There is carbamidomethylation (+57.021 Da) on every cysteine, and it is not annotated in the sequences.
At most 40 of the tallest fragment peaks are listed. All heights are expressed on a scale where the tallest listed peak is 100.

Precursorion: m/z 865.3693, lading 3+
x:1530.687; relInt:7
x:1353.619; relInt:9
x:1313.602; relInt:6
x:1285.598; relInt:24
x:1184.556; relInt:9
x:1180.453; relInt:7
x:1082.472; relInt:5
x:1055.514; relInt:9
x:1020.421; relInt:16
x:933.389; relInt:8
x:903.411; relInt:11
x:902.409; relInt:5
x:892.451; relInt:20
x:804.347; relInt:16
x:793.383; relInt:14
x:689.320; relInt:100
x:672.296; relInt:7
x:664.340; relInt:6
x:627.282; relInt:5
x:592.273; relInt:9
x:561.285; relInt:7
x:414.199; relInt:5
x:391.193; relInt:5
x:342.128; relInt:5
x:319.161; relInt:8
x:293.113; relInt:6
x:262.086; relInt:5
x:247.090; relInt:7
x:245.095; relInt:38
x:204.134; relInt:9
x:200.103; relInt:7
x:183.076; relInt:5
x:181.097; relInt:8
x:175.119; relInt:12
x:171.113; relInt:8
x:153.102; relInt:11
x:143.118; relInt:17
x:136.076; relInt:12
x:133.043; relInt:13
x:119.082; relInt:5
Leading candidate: AVQDIHEVYEETCSEDPSNSER
Confidence: 99%
Close rivals: none
Molecular formula: C105H160N30O45S
Calculated monoisotopic mass: 2593.0875 Da
Mass error: -0.5 ppm
Share of listed intensity explained: 72%
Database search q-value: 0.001
Observed mass: 2593.086 Da
Peak annotations:
x:1530.687; relInt:7; annotation:none
x:1353.619; relInt:9; annotation:none
x:1313.602; relInt:6; annotation:b11
x:1285.598; relInt:24; annotation:a11
x:1184.556; relInt:9; annotation:b10
x:1180.453; relInt:7; annotation:y10
x:1082.472; relInt:5; annotation:none
x:1055.514; relInt:9; annotation:b9
x:1020.421; relInt:16; annotation:y9
x:933.389; relInt:8; annotation:y8
x:903.411; relInt:11; annotation:none
x:902.409; relInt:5; annotation:none
x:892.451; relInt:20; annotation:b8
x:804.347; relInt:16; annotation:y7
x:793.383; relInt:14; annotation:b7
x:689.320; relInt:100; annotation:y6
x:672.296; relInt:7; annotation:y6-NH3
x:664.340; relInt:6; annotation:b6
x:627.282; relInt:5; annotation:none
x:592.273; relInt:9; annotation:y5
x:561.285; relInt:7; annotation:none
x:414.199; relInt:5; annotation:b4
x:391.193; relInt:5; annotation:y3
x:342.128; relInt:5; annotation:int(EDP)
x:319.161; relInt:8; annotation:none
x:293.113; relInt:6; annotation:int(YE)
x:262.086; relInt:5; annotation:int(TC)
x:247.090; relInt:7; annotation:none
x:245.095; relInt:38; annotation:none
x:204.134; relInt:9; annotation:none
x:200.103; relInt:7; annotation:none
x:183.076; relInt:5; annotation:none
x:181.097; relInt:8; annotation:none
x:175.119; relInt:12; annotation:y1
x:171.113; relInt:8; annotation:b2
x:153.102; relInt:11; annotation:b2-H2O
x:143.118; relInt:17; annotation:a2
x:136.076; relInt:12; annotation:imm(Y)
x:133.043; relInt:13; annotation:imm(C(cam))
x:119.082; relInt:5; annotation:none

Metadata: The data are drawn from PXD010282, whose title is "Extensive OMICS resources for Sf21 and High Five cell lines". Organisms in this study: Spodoptera frugiperda and Trichoplusia ni. Proteolysis was carried out with trypsin. Processing: isotope clusters collapsed and converted to charge 1; other peaks left as measured.